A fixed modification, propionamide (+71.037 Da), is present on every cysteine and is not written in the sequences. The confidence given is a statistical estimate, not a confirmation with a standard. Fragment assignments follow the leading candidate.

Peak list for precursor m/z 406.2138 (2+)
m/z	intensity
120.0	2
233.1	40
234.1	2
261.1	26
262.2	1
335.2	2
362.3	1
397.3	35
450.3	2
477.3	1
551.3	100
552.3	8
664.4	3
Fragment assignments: y2 +SK at 234.1, y3 +T at 335.2, y5 +TD at 551.3, y6 +I at 664.4, b2 +FI at 261.1, b3 +T at 362.3, b4 +D at 477.3, a2 at 233.1, parent-H2O²⁺ at 397.3, y5 isotope at 552.3
Best hit: FITDTSK (confidence 99%)
PTMs: none
Molecular formula: C36H58N8O13
Monoisotopic mass: 810.4123 Da
Precursor mass error: +0.9 ppm
Cleavages seen: 5 of 6
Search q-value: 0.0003
Taxon: Clostridioides difficile

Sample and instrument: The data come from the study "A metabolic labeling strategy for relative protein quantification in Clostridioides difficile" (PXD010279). Sample from Clostridioides difficile 630. Experimental condition: strain: 630Δerm; material: cells; extract: cytosolic protein fraction; medium: brain heart infusion (BHI) complex medium; time: late exponential phase; internal standard: 15N-labelled cells grown on 15N-CDCM. The proteins were cleaved with trypsin. Instrument = LTQ Orbitrap Velos; fragmentation = CID. Fragments were measured at unit resolution, so match them within 0.5 m/z.